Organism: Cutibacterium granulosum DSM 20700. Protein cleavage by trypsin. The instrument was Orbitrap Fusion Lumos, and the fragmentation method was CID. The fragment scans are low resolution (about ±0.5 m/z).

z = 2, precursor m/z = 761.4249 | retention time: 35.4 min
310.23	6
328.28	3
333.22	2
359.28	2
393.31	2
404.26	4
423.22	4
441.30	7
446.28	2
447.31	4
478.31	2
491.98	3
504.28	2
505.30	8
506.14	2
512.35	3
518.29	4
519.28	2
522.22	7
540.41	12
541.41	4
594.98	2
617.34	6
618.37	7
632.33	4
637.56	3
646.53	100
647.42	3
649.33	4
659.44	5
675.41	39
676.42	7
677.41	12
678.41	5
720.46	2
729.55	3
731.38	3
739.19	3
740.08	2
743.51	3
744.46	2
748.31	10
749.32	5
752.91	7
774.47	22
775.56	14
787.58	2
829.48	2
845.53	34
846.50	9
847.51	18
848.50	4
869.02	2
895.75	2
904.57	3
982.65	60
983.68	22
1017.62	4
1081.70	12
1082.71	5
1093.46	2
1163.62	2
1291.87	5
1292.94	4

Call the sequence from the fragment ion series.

Neutral precursor mass: 1520.835 Da, from m/z 761.4249 at charge 2+.

Reading from the C-terminal end, the y series starts at water plus a proton (19.018):
y? 333.22: +314.20 = perhaps K/Q + W (order unknown)
y? 404.26: +71.04 = A
y? 505.30: +101.04 = T
y? 618.37: +113.07 = L/I
y? 675.41: +57.04 = G
y? 774.47: +99.06 = V
y? 845.53: +71.06 = A
y? 982.65: +137.12 = H
y? 1081.70: +99.05 = V
y? 1291.87: +210.17 = perhaps L/I + P (order unknown)
Interval from the last y ion to the full peptide (MH+): 229.97 = perhaps D + D, or E + T, or M + V (order unknown)

b fragments, read from the N-terminus, starting with one proton (1.007):
b? 328.28: +327.27 = an unassigned stretch
b? 441.30: +113.02 = L/I
b? 540.41: +99.11 = V
b? 677.41: +137.00 = H
b? 748.31: +70.90 = A
b? 847.51: +99.20 = V
b? 904.57: +57.06 = G
b? 1017.62: +113.05 = L/I

Between the cleavages of b 328.28 and y 1291.87, by the precursor mass: 97.30 = P

These steps get as far as [229.97 Da]PLVHAVGLTA[314.20 Da], leaving the gaps open. Each L may be isoleucine.

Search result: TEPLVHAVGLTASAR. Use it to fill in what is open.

- TE: calculated 230.090, observed 229.97
- SAR: calculated 314.170, observed 314.20
Its calculated mass is 1520.831 Da, and the precursor gives 1520.835.

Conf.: 99%
Assigned peaks:
- 333.22: y3
- 404.26: y4
- 505.30: y5
- 618.37: y6
- 675.41: y7
- 774.47: y8
- 845.53: y9
- 982.65: y10
- 491.98: y10++
- 1081.70: y11
- 1291.87: y13
- 646.53: y13++
- 328.28: b3
- 441.30: b4
- 540.41: b5
- 677.41: b6
- 748.31: b7
- 847.51: b8
- 904.57: b9
- 1017.62: b10
- 310.23: b3-H2O
- 423.22: b4-H2O
- 659.44: b6-H2O
- 829.48: b8-H2O
- 512.35: a5
- 649.33: a6
- 720.46: a7
- 506.14: y5 isotope
- 676.42: y7 isotope
- 678.41: b6 isotope
- 749.32: b7 isotope
- 846.50: y9 isotope
- 848.50: b8 isotope
- 983.68: y10 isotope
- 1082.71: y11 isotope
- 1292.94: y13 isotope